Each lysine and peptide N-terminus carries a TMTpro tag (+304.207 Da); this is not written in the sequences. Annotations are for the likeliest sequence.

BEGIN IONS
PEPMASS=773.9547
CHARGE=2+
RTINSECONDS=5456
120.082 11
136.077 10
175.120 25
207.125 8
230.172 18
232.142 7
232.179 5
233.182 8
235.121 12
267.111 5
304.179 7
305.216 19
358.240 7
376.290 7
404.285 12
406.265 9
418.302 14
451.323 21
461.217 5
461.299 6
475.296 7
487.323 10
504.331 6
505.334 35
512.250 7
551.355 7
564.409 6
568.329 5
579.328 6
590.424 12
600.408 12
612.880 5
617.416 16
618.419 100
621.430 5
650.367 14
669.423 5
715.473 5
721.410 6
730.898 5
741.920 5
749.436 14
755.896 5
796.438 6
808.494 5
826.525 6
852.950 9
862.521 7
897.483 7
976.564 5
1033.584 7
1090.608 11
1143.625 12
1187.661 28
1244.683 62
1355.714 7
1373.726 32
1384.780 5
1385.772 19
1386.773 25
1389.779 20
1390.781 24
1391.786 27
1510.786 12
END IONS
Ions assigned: 175.120 -> y1 | 232.142 -> y2 | 796.438 -> y8 | 897.483 -> y9 | 1143.625 -> y11 | 404.285 -> b1 | 551.355 -> b2 | 808.494 -> b5 | 512.250 -> y5-17 | 721.410 -> y7-18 | 376.290 -> a1 | 120.082 -> imm F | 305.216 -> whole tag
Proposed peptides:
1) VFVTGPLPAEGR - 90%
Molecular formula: C65[13C]7H116N16[15N]2O19 | Calculated mass: 1545.8840 Da | Intensity explained: 15% | Species: Mus musculus | Observed mass: 1545.895 Da | Residues whose order the peaks leave open: P6-E10

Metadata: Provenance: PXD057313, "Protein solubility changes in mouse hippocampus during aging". The sample analysed here came from Mus musculus. Experimental condition: run type: fraction series; material: hippocampus; fraction: 7. The enzyme used for digestion was trypsin. The fragmentation method was HCD, and the measurements were made on Orbitrap Exploris 480.